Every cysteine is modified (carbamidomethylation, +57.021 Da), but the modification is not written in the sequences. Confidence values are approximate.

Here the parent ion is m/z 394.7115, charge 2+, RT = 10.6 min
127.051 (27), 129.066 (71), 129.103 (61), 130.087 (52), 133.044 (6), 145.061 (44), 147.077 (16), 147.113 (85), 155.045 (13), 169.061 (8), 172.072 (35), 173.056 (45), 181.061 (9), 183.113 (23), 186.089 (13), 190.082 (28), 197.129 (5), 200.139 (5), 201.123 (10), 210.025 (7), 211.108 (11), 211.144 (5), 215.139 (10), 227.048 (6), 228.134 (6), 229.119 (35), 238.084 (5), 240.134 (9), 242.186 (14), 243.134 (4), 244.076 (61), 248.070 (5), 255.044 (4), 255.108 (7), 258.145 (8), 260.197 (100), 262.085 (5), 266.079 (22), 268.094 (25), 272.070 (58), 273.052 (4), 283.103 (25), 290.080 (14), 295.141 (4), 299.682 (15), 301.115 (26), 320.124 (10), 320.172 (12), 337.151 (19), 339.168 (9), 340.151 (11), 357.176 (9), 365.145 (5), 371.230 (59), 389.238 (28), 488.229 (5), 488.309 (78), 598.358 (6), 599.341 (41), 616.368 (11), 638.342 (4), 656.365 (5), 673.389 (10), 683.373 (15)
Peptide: DGQLVEK
Reliability: 95%
Modified residues: none | Formula: C33H57N9O13 | Mass error: +1.1 ppm | Intensity explained: 38% | Species: Homo sapiens | Neutral mass: 787.408 Da
Marked peaks:
127.051 27 ?
129.066 71 ?
129.103 61 y1-H2O
130.087 52 y1-NH3
133.044 6 ?
145.061 44 a2
147.077 16 ?
147.113 85 y1
155.045 13 b2-H2O
169.061 8 ?
172.072 35 ?
173.056 45 b2
181.061 9 ?
183.113 23 ?
186.089 13 ?
190.082 28 ?
197.129 5 ?
200.139 5 ?
201.123 10 ?
210.025 7 ?
211.108 11 ?
211.144 5 ?
215.139 10 ?
227.048 6 ?
228.134 6 ?
229.119 35 ?
238.084 5 ?
240.134 9 ?
242.186 14 ?
243.134 4 ?
244.076 61 ?
248.070 5 ?
255.044 4 ?
255.108 7 ?
258.145 8 y2-H2O
260.197 100 ?
262.085 5 ?
266.079 22 ?
268.094 25 ?
272.070 58 ?
273.052 4 ?
283.103 25 b3-H2O
290.080 14 ?
295.141 4 ?
299.682 15 y5-H2O^2
301.115 26 b3
320.124 10 ?
320.172 12 ?
337.151 19 ?
339.168 9 ?
340.151 11 ?
357.176 9 ?
365.145 5 ?
371.230 59 ?
389.238 28 ?
488.229 5 ?
488.309 78 y4
598.358 6 y5-H2O
599.341 41 y5-NH3
616.368 11 y5
638.342 4 ?
656.365 5 y6-NH3
673.389 10 y6
683.373 15 ?

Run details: The sample was taken from Homo sapiens. Sample details: material: serum; clinical group: HLA-conferred type 1 diabetes risk; time: time of delivery. Cleavage enzyme: trypsin. The measurements used Q Exactive HF as the mass spectrometer and HCD for fragmentation.